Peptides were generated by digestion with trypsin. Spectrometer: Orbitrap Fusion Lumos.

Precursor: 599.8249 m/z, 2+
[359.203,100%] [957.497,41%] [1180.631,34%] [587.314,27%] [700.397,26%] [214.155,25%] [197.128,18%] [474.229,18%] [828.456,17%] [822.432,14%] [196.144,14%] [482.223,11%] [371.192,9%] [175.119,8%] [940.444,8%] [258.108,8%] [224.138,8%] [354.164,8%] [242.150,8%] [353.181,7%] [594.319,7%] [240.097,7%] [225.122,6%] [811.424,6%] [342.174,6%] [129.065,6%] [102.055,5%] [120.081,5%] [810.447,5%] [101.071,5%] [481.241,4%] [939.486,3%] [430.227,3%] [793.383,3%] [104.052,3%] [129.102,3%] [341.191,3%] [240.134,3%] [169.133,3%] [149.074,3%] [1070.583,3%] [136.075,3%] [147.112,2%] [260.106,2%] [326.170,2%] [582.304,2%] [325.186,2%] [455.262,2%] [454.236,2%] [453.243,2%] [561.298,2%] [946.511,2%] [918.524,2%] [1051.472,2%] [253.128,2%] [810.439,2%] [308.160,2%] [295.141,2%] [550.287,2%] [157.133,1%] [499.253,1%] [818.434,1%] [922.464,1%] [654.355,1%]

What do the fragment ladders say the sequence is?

The precursor is at m/z 599.8249, its charge is 2+, and its neutral mass is 1197.635 Da.

y fragments, read from the C-terminus, starting with one water and one proton (19.018):
y1 175.119: +156.101 = R
y3 359.203: +184.084 = a gap that may be P + S (this step gives no order)
y4 474.229: +115.026 = D
y5 587.314: +113.085 = L/I
y6 700.397: +113.083 = L/I
y7 828.456: +128.059 = Q
y8 957.497: +129.041 = E
y9 1070.583: +113.086 = L/I
Last y -> MH+ (whole peptide): 128.06 = Q

b series, read from the N-terminus, beginning at a proton (1.007):
b2 242.150: +241.143 = a gap that may be L/I + Q (this step gives no order)
b3 371.192: +129.042 = E
b4 499.253: +128.061 = Q

Result: QLEQLLD[gap 184.084]R, incomplete where a mass is shown. Each L may be isoleucine.

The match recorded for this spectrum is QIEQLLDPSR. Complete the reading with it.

PS weighs 184.085, for the gap of 184.084.
The whole peptide comes to 1197.635 Da, against 1197.635 measured.

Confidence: confident
Labelled peaks:
| m/z | ion |
|---|---|
| 175.119 | y(1)+ |
| 359.203 | y(3)+ |
| 474.229 | y(4)+ |
| 587.314 | y(5)+ |
| 700.397 | y(6)+ |
| 828.456 | y(7)+ |
| 957.497 | y(8)+ |
| 1070.583 | y(9)+ |
| 242.150 | b(2)+ |
| 371.192 | b(3)+ |
| 499.253 | b(4)+ |
| 341.191 | y(3)-H2O+ |
| 342.174 | y(3)-NH3+ |
| 810.447 | y(7)-H2O+ |
| 811.424 | y(7)-NH3+ |
| 939.486 | y(8)-H2O+ |
| 224.138 | b(2)-H2O+ |
| 225.122 | b(2)-NH3+ |
| 353.181 | b(3)-H2O+ |
| 354.164 | b(3)-NH3+ |
| 481.241 | b(4)-H2O+ |
| 482.223 | b(4)-NH3+ |
| 594.319 | b(5)-H2O+ |
| 822.432 | b(7)-H2O+ |
| 101.071 | a(1)+ |
| 214.155 | a(2)+ |
| 240.097 | internal-EQ-H2O |
| 258.108 | internal-EQ |
| 326.170 | internal-LDP |
| 102.055 | E immonium |